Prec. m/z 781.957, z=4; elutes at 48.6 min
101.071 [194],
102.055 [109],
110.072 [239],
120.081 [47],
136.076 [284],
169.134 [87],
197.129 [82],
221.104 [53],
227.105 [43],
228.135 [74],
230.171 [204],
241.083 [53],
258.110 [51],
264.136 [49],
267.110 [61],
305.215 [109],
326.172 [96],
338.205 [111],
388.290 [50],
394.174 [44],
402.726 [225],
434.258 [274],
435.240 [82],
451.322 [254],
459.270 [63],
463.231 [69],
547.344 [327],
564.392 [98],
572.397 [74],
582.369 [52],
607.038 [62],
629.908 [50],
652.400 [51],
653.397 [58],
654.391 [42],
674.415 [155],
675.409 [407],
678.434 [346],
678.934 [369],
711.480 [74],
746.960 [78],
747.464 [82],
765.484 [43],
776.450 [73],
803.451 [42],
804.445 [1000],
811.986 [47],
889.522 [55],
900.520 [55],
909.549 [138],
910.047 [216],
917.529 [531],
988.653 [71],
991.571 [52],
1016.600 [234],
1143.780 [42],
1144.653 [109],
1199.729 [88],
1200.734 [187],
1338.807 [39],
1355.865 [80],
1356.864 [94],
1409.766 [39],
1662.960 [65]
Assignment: (tmtpro)-ELQELVQYPVEHPDK(tmtpro)FLK(tmtpro)
Match confidence: very high
Elemental formula: C127[13C]21H233N27[15N]6O39 | Theoretical neutral mass: 3123.7790 Da | Intensity explained: 74% | Cleavages seen: 14 of 17 | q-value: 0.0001 | Protein: Transitional endoplasmic reticulum ATPase (Vcp, Q01853) | Protein positions: 488-505 | Species: Mus musculus | Measured neutral mass: 3123.799 Da
Labelled peaks:
y1: 451.322
y3: 711.480
y4: 1143.780
y4(2+): 572.397
y5(2+): 629.908
y6: 1355.865
y6(2+): 678.434
y7(2+): 746.960
y10(2+): 909.549
b1: 434.258
b2: 547.344
b3: 675.409
b4: 804.445
b5: 917.529
b6: 1016.600
b7: 1144.653
a4: 776.450
internal PV-28: 169.134
internal PV: 197.129
internal VQ: 228.135
internal QE: 258.110
internal EH: 267.110
internal PVE: 326.172
internal PVEH: 463.231
immonium Q: 101.071
immonium E: 102.055
immonium H: 110.072
immonium F: 120.081
immonium Y: 136.076
intact tag: 305.215
y6(2+) M+1: 678.934
y7(2+) M+1: 747.464
y10(2+) M+1: 910.047
y6 M+1: 1356.864

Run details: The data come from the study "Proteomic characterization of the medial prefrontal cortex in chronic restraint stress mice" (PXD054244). Biological source: Mus musculus. enzyme=trypsin. The instrument used was Orbitrap Fusion Lumos.